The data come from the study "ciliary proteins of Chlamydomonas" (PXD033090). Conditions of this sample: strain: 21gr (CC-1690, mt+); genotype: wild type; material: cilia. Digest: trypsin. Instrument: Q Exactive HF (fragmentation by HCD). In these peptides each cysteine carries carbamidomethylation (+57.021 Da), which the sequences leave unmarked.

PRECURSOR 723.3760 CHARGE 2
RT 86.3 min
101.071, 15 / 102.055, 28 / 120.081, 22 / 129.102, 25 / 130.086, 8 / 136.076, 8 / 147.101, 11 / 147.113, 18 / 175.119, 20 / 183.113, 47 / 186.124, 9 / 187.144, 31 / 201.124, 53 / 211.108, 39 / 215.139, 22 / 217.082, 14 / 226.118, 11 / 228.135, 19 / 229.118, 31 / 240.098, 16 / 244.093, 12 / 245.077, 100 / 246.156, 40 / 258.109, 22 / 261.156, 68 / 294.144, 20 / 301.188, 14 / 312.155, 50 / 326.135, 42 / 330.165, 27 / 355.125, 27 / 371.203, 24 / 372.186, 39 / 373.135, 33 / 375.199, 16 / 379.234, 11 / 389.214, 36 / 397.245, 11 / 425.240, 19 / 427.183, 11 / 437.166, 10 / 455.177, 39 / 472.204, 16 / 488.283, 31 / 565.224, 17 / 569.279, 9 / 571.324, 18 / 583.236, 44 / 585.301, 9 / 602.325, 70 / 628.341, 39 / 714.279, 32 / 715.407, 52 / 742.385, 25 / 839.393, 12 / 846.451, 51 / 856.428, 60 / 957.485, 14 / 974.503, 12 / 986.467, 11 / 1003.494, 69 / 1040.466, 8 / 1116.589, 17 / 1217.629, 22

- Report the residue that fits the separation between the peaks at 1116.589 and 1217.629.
  Between the peaks lies a gap of 101.040, matching threonine (T), for which the residue mass is 101.048.

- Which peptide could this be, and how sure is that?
  1) EVTLFNNGPVEAR | very high

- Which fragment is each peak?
  102.06 a1+, 120.08 imm. F, 175.12 y1+, 201.12 a2+, 211.11 b2-H2O+, 229.12 b2+, 246.16 y2+, 312.16 b3-H2O+, 330.17 b3+, 375.20 y3+, 425.24 b4-H2O+, 571.32 y5+, 628.34 y6+, 742.39 y7+, 856.43 y8+, 986.47 y9-NH3+, 1003.49 y9+, 1116.59 y10+, 1217.63 y11+

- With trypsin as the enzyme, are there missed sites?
  No.

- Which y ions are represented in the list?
  y1, y2, y3, y5, y6, y7, y8, y9, y10 and y11.